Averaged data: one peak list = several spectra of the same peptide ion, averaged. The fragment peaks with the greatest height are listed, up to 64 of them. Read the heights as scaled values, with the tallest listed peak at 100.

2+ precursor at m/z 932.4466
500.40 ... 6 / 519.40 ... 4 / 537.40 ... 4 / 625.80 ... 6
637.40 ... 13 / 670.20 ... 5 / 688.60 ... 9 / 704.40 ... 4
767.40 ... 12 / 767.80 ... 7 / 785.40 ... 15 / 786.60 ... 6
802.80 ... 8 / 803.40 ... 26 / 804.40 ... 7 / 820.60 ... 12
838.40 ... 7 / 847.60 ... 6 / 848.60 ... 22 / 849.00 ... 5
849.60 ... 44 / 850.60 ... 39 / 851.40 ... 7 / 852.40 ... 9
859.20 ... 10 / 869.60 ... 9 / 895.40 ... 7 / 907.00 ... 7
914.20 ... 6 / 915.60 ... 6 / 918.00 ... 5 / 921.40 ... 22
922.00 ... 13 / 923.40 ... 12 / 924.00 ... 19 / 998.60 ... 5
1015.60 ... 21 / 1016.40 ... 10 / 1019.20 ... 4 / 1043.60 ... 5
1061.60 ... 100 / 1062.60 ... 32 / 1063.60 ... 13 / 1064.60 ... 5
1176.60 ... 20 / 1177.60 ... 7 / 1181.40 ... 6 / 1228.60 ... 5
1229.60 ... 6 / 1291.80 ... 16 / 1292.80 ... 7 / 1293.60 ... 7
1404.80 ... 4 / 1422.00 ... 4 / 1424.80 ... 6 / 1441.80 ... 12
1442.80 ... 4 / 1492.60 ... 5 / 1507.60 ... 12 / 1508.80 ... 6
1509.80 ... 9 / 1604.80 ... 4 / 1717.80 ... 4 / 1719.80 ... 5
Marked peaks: 637.40 y5 | 849.60 y7 +PD | 1061.60 y9 +PD | 1176.60 y10 +D | 1291.80 y11 +D | 1507.60 y13 +SE | 847.60 y15++ +SV | 688.60 b7 | 803.40 b8 +D | 1015.60 b10 +PD | 1441.80 b14 | 1604.80 b15 +Y | 1717.80 b16 +L | 519.40 y4-NH3 | 1043.60 y9-H2O | 785.40 b8-H2O | 923.40 precursor-H2O++ | 786.60 b8-H2O isotope | 804.40 b8 isotope | 1016.40 b10 isotope | 1062.60 y9 isotope | 1177.60 y10 isotope | 1292.80 y11 isotope | 1442.80 b14 isotope
Match: LGSVSEDDPDPDTLYLK (prob. 99%)
Formula: C81H126N18O32
Calculated monoisotopic mass: 1862.8786 Da
Explained intensity: 53%
Bonds covered: 10 of 16
Stretches of unproven order: L1-G2, S3-V4, S5-E6, P9-D10, P11-D12, T13-L14

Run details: Sample species: Danio rerio. Fragmentation type: CID. Fragment tolerance: 0.5 m/z.